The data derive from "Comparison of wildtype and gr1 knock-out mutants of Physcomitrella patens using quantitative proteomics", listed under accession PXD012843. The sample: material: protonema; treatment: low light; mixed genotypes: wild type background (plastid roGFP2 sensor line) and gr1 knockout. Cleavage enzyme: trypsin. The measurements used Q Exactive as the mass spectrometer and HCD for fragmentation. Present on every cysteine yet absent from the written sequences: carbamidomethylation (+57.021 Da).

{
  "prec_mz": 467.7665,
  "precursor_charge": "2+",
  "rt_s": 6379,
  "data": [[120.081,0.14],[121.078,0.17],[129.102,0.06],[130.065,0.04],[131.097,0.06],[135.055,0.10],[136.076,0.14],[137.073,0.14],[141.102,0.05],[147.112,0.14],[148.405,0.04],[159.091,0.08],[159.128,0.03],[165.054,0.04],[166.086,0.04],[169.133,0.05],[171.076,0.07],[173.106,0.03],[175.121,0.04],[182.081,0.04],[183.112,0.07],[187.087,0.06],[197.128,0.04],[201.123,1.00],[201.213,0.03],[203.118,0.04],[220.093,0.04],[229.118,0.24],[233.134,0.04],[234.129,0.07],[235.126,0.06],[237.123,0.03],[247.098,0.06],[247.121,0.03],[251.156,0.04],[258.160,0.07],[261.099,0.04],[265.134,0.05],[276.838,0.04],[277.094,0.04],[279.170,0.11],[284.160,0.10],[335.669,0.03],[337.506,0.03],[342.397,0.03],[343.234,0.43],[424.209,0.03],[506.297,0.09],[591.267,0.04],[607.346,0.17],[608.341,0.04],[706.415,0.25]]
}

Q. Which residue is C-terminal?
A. Residue: lysine (K).

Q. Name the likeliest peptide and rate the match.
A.
#1 DLVTYPVK (0.99)

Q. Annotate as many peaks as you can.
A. 129.10 (y1-H2O+), 136.08 (Y immonium), 147.11 (y1+), 169.13 (internal PV-CO), 197.13 (internal PV), 201.12 (a2+), 229.12 (b2+), 343.23 (y3+), 506.30 (y4+), 607.35 (y5+), 706.42 (y6+)

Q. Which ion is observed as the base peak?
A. The ion at m/z 201.123 is a2+, corresponding to the first 2 residues (DL), charge 1+, minus CO.

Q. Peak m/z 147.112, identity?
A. m/z 147.112 is y1+: the last residue (K), charge 1+.

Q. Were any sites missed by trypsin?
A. Missed cleavages: none.